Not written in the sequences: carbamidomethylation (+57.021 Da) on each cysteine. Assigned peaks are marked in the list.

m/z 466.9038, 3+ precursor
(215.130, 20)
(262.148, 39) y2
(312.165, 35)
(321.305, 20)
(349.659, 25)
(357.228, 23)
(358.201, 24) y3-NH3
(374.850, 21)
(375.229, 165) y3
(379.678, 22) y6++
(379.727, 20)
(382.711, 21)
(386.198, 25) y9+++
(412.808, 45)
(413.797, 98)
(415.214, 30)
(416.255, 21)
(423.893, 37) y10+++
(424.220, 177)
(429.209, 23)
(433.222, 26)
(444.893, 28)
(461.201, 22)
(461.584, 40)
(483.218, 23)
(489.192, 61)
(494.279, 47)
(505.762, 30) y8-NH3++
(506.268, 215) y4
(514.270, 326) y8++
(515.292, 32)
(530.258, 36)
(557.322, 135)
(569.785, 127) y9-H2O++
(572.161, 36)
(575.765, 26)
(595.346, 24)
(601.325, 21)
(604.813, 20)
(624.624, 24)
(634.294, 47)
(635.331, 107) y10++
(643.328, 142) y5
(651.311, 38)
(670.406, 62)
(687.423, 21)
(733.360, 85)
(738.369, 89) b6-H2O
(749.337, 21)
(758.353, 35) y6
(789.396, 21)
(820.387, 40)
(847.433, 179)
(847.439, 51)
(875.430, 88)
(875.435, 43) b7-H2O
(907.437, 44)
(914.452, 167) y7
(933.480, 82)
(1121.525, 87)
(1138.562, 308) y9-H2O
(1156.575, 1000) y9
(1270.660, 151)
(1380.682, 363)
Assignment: EIEIRDHMISR [confident]
Elemental formula: C58H99N19O19S; Monoisotopic mass: 1397.7085 Da; Backbone bonds with an ion: 9 of 10; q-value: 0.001; Stretches of unproven order: S10-R11

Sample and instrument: Protease: trypsin.